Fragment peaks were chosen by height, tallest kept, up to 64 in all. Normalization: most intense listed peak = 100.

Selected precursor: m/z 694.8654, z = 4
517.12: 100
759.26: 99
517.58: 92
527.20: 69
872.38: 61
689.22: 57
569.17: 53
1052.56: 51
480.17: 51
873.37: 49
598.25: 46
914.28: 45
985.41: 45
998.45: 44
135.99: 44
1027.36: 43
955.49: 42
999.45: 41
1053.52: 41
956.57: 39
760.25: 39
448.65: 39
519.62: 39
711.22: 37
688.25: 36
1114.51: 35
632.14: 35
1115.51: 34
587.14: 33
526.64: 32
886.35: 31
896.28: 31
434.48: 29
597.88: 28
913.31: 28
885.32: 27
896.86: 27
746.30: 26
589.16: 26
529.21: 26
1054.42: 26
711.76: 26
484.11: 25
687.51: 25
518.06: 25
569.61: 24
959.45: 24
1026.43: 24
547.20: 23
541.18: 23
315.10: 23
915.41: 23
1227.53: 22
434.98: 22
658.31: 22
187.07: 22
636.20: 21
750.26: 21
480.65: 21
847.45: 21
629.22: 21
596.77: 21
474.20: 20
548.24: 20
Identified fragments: 187.07 -> b3++; 448.65 -> b8++; 474.20 -> y4+; 484.11 -> b9++; 519.62 -> b10++; 547.20 -> y14+++; 569.17 -> b11++ or b5-H2O+; 587.14 -> b5+; 589.16 -> y5+; 597.88 -> b16+++ or y16-H2O+++; 658.31 -> b6+; 688.25 -> y6+; 711.22 -> b13++; 759.26 -> y7+ or b7+; 872.38 -> y8+; 896.28 -> b8+ or b16++; 985.41 -> y9+; 1114.51 -> y10+; 1227.53 -> y11+
Possible sequences:
1) RDTVDATHAAVFHQIELLAVDEGLR, probability 0.99
PTMs: none
Mass error: +0.8 ppm

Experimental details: Organism(s): Trichodesmium erythraeum IMS101. Conditions of this sample: strain: IMS101. Proteolytic enzyme: trypsin. The experiment used Orbitrap Fusion as its mass spectrometer. MS2 resolution: low (0.5 m/z tolerance).